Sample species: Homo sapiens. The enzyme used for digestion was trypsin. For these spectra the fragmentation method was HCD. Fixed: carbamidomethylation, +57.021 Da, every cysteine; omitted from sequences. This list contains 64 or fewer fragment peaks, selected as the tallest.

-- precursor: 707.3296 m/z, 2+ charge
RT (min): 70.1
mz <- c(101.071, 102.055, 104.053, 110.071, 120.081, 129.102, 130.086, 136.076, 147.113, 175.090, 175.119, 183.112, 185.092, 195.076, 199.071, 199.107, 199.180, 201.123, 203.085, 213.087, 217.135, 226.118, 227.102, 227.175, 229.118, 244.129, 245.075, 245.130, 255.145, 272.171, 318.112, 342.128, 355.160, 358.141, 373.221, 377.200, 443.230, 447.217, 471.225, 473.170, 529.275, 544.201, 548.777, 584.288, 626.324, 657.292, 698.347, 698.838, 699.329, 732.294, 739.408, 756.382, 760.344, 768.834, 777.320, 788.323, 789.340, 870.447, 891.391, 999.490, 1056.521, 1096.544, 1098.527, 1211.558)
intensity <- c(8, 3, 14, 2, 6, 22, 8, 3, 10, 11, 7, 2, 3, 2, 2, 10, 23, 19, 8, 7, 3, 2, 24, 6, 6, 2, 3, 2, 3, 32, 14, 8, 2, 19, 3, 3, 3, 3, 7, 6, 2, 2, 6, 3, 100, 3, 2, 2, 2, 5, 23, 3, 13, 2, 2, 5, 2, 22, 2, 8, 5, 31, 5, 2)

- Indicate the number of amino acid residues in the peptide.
  13 residues long.

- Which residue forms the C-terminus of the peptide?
  Arginine, i.e. R.

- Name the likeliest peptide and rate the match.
  MADPEMLPAGEPR (0.99)

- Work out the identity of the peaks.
  175.12	y1
272.17	y2
529.28	y5
626.32	y6
739.41	y7
870.45	y8
999.49	y9
1096.54	y10
548.78	y10^2
1211.56	y11
203.09	b2
318.11	b3
544.20	b5
788.32	b7
255.15	y2-17
175.09	a2
185.09	DP-28 internal
199.11	PE-28 internal
213.09	DP internal
217.14	ML-28 internal
226.12	PAG internal
227.10	PE internal
245.13	ML internal
342.13	DPE internal
355.16	PAGE internal
358.14	PEM internal
471.23	PEML internal
473.17	DPEM internal
102.06	imm E
104.05	imm M